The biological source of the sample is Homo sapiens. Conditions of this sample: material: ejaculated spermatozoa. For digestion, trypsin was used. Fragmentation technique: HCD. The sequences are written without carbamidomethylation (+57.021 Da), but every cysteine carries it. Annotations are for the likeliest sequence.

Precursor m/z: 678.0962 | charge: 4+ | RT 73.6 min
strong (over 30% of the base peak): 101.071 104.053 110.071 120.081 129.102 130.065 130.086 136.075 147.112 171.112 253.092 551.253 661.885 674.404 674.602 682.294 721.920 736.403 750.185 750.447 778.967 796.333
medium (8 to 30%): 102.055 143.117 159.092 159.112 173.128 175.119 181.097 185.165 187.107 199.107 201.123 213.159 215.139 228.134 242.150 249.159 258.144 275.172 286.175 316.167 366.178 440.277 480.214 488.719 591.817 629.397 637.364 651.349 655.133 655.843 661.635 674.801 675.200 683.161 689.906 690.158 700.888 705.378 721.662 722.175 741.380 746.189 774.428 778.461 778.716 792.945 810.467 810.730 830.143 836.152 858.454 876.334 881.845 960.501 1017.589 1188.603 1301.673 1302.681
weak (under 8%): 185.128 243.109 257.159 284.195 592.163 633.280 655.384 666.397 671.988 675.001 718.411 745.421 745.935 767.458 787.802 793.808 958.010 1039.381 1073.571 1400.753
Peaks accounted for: {"104.053": "imm M", "110.071": "imm H", "120.081": "imm F", "129.102": "y1-18", "130.086": "y1-17", "147.112": "y1", "159.092": "imm W", "253.092": "b2", "284.195": "int LAV", "316.167": "int MLA", "366.178": "b3", "480.214": "b4", "488.719": "b9-18^2", "551.253": "b5", "637.364": "y5", "651.349": "y10^2", "682.294": "b6", "700.888": "y11^2", "736.403": "y12^2", "774.428": "y6", "792.945": "y13^2", "796.333": "b7", "858.454": "y14^2", "960.501": "y7", "1073.571": "y8", "1188.603": "y9", "1301.673": "y10", "1302.681": "y10+i", "1400.753": "y11"}
Likeliest peptide: DHLNAMNPTMLAVLDLWHTNFKK
How sure: 99%
Could also be: none close
Mods: none | Formula: C122H189N33O33S2 | Theoretical neutral mass: 2708.3567 Da | Explained intensity: 40% | Backbone bonds with an ion: 17 of 22 | Taxon: Homo sapiens